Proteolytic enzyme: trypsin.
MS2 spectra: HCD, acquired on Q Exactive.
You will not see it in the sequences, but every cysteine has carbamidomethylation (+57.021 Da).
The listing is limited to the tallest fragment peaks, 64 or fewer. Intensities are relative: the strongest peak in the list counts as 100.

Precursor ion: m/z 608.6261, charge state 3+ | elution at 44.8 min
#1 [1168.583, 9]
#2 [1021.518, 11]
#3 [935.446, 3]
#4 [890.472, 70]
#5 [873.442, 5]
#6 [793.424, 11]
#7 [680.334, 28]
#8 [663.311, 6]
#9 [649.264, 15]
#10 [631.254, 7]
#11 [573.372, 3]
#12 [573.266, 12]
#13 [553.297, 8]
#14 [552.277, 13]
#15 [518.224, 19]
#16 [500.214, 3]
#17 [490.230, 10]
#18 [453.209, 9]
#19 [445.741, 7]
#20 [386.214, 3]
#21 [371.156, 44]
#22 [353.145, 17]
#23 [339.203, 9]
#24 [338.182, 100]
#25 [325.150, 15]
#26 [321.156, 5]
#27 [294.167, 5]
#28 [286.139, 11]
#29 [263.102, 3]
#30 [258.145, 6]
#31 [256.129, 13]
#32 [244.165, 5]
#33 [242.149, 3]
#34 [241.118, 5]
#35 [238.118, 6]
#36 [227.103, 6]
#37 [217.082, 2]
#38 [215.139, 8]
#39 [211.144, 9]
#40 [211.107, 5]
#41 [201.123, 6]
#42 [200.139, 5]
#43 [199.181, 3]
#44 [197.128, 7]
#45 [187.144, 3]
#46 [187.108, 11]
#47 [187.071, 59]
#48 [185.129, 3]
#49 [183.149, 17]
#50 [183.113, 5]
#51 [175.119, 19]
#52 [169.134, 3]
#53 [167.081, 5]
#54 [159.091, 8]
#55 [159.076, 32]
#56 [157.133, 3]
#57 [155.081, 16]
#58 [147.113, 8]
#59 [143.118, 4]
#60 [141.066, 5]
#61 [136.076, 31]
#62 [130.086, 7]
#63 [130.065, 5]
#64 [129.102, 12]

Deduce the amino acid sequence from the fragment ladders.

Neutral precursor mass: 1822.856 Da, from m/z 608.6261 at charge 3+.

y ladder, starting at 19.018 for water plus a proton, read from the C-terminus:
y1 175.119: +156.101 = R
y2 338.182: +163.063 = Y
y3 453.209: +115.027 = D
y4 552.277: +99.068 = V
y5 680.334: +128.057 = Q
y6 793.424: +113.090 = L/I
y7 890.472: +97.048 = P
y8 1021.518: +131.046 = M
y9 1168.583: +147.065 = F
The gap from the last y ion to the whole peptide (MH+) is 655.28, which corresponds to a gap that this step does not resolve

Starting from a proton (1.007), the b series reads from the N-terminus:
b 187.071: +186.064 = a gap, perhaps W, or A + D, or E + G
b 286.139: +99.068 = V

b 286.139 plus y 1168.583 differs from the neutral mass plus two protons by 370.15 = a gap that this step does not resolve

What the steps support is [186.064 Da]V[370.15 Da]FMPLQVDYR; they leave the rest open. Mass does not tell L from I, so L stands for either.

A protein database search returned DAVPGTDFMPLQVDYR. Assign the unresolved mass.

186.064: DA, 186.064 by calculation
370.15: PGTD, 370.149 by calculation
Whole peptide: calculated 1822.856 Da, measured 1822.856.

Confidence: very high
Assignments: 136.076: imm(Y), 155.081: int. PG, 159.076: a2, 169.134: int. VP-CO, 175.119: y1, 183.149: int. PL-CO, 187.071: b2, 197.128: int. VP, 211.144: int. PL, 217.082: int. TD, 238.118: int. PGT-H2O, 242.149: int. LQ, 256.129: int. PGT, 258.145: a3, 263.102: int. DF, 286.139: b3, 321.156: y2-NH3, 338.182: y2, 339.203: int. PLQ, 371.156: int. PGTD, 445.741: y7^2, 453.209: y3, 518.224: int. PGTDF, 552.277: y4, 553.297: int. PLQVD, 649.264: int. PGTDFM, 663.311: y5-NH3, 680.334: y5, 793.424: y6, 873.442: y7-NH3, 890.472: y7, 1021.518: y8, 1168.583: y9